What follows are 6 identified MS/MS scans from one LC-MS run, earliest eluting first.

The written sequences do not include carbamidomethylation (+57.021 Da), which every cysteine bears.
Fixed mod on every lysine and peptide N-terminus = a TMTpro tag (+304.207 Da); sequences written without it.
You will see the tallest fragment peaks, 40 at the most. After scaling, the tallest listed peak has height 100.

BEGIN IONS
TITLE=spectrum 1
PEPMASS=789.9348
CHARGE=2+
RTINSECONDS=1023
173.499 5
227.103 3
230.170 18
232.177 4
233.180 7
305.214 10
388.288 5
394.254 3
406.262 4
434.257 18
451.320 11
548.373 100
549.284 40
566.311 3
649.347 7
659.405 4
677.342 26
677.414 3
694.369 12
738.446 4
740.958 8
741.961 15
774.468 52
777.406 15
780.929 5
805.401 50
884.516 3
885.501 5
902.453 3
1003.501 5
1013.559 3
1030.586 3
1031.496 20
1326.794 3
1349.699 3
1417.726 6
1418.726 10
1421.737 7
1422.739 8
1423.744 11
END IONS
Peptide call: EDQQPEPK
Assignment confidence: almost certain, 99%
Other possibilities: none in contention
Precursor error: +0.3 ppm
Protein match: Small ArfGAP 1 (Smap1, A0ABK0L9X6)
Location: 299-306
Precursor neutral mass: 1577.855 Da
Annotation: y1 at 451.320; y2 at 548.373; y3 at 677.414; y4 at 774.468; y6 at 1030.586; b1 at 434.257; b2 at 549.284; b3 at 677.342; b4 at 805.401; b5 at 902.453; b6 at 1031.496; y3-18 at 659.405; y5-18 at 884.516; y5-17 at 885.501; y6-17 at 1013.559; a1 at 406.262; a3 at 649.347; a4 at 777.406; a6 at 1003.501; precursor-18^2 at 780.929; PE internal at 227.103; cleaved tag at 305.214

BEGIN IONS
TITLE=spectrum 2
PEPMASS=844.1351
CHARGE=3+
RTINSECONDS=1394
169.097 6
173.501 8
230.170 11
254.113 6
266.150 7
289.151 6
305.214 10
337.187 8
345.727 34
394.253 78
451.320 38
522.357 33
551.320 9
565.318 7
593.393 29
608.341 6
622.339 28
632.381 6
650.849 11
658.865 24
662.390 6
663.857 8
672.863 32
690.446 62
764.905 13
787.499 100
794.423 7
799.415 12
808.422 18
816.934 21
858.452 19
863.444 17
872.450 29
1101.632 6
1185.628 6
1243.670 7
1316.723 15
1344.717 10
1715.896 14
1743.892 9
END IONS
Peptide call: NSRPSSPVNTPSSQPPAAK
Assignment confidence: almost certain, 99%
Other possibilities: none in contention
Precursor error: +1.5 ppm
Protein match: ENAH, actin regulator (Enah, A0A8I6GMP8)
Location: 356-374
Precursor neutral mass: 2529.383 Da
Annotation: y1 at 451.320; y2 at 522.357; y3 at 593.393; y4 at 690.446; y4^2 at 345.727; y5 at 787.499; y5^2 at 394.253; b3 at 662.390; b8^2 at 565.318; b9 at 1243.670; b9^2 at 622.339; b10 at 1344.717; b10^2 at 672.863; b12^2 at 764.905; b13^2 at 808.422; b14 at 1743.892; b14^2 at 872.450; b10-18^2 at 663.857; b13-18^2 at 799.415; b14-18^2 at 863.444; a10 at 1316.723; a14 at 1715.896; PA internal at 169.097; PPA internal at 266.150; PPAA internal at 337.187; cleaved tag at 305.214

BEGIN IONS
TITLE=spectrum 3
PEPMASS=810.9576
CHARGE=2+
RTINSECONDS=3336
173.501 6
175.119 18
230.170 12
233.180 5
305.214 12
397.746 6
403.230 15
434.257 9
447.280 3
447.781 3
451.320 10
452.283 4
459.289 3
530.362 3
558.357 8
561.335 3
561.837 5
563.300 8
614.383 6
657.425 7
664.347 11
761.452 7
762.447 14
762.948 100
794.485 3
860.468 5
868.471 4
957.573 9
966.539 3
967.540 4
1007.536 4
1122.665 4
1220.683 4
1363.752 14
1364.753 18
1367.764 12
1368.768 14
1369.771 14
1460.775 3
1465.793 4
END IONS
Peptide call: EETPVFYK
Assignment confidence: almost certain, 99%
Other possibilities: none in contention
Precursor error: -3.1 ppm
Precursor neutral mass: 1619.901 Da
Annotation: y1 at 451.320; y2 at 614.383; y3 at 761.452; y5 at 957.573; b1 at 434.257; b2 at 563.300; b3 at 664.347; b5 at 860.468; b6 at 1007.536; cleaved tag at 305.214

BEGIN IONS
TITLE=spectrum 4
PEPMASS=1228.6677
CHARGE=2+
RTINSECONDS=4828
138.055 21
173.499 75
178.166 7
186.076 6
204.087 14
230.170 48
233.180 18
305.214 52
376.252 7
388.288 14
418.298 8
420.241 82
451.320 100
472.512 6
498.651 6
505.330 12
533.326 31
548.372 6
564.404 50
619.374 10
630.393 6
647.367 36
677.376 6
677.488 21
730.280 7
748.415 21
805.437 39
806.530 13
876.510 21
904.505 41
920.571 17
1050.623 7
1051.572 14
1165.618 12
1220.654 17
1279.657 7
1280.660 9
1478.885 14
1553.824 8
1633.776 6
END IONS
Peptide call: DLNTGVFNNQENEILK
Assignment confidence: almost certain, 99%
Other possibilities: none in contention
Precursor error: +0.2 ppm
Protein match: Potassium/sodium hyperpolarization-activated cyclic nucleotide-gated channel 1 (Hcn1, Q9JKB0)
Location: 597-612
Precursor neutral mass: 2455.321 Da
Annotation: y1 at 451.320; y2 at 564.404; y3 at 677.488; y4 at 806.530; y5 at 920.571; b1 at 420.241; b2 at 533.326; b3 at 647.367; b4 at 748.415; b5 at 805.437; b6 at 904.505; b7 at 1051.572; b8 at 1165.618; b9 at 1279.657; b12-17 at 1633.776; a2 at 505.330; a3 at 619.374; a6 at 876.510; cleaved tag at 305.214; b9 iso1 at 1280.660

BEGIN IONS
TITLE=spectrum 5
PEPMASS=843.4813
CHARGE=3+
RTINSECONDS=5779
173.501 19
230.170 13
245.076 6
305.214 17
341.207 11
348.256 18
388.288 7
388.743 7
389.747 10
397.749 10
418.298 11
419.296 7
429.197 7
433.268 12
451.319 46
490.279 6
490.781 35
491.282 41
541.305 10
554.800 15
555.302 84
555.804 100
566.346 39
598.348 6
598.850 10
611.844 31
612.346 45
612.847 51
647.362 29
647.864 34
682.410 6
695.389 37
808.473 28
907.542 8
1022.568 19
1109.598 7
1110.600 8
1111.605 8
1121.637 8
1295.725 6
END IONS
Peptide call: LHEQAPRSAHRFITEK
Assignment confidence: highly likely, 90%
Other possibilities: none in contention
Precursor error: -1.9 ppm
Protein match: ST6 N-acetylgalactosaminide alpha-2,6-sialyltransferase 4 (St6galnac4, A0A8J8XJY2)
Location: 433-448
Precursor neutral mass: 2527.422 Da
Annotation: y1 at 451.319; y3^2 at 341.207; y4^2 at 397.749; b1 at 418.298; b6^2 at 490.781; b8^2 at 612.346; b9^2 at 647.864; y4-18^2 at 388.743; cleaved tag at 305.214; b6^2 iso1 at 491.282; b8^2 iso1 at 612.847

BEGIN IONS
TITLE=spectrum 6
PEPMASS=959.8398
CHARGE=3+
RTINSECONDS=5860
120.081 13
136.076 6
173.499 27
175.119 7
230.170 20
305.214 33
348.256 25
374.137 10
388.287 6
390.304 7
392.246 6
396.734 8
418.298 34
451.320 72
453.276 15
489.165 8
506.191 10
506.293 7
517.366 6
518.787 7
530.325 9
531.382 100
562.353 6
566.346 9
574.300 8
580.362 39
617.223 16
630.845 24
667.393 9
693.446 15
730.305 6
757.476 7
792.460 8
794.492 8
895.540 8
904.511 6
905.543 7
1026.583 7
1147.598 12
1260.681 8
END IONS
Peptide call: LIPEM(+15.99)DQIFTDVEMTTLEK
Assignment confidence: almost certain, 99%
Other possibilities: none in contention
Precursor error: -2.5 ppm
Protein match: Hypoxia up-regulated protein 1 (Hyou1, Q63617)
Location: 841-859
Precursor neutral mass: 2876.498 Da
Annotation: y1 at 451.320; y2 at 580.362; y3 at 693.446; y4 at 794.492; y5 at 895.540; y6 at 1026.583; b1 at 418.298; b2 at 531.382; b4 at 757.476; b5 at 904.511; b7 at 1147.598; b8 at 1260.681; y2-18 at 562.353; a1 at 390.304; PEM(+15.99) internal at 374.137; PEM(+15.99)D internal at 489.165; PEM(+15.99)DQ internal at 617.223; PEM(+15.99)DQI internal at 730.305; imm(F) at 120.081; cleaved tag at 305.214

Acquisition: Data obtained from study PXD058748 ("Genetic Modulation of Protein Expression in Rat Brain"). The biological material was derived from Rattus norvegicus. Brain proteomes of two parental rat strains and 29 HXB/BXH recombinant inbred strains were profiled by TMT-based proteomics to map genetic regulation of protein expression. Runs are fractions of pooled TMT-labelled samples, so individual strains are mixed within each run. The sample: material: whole brain. The sample was digested using trypsin. Acquired on Orbitrap Fusion with HCD.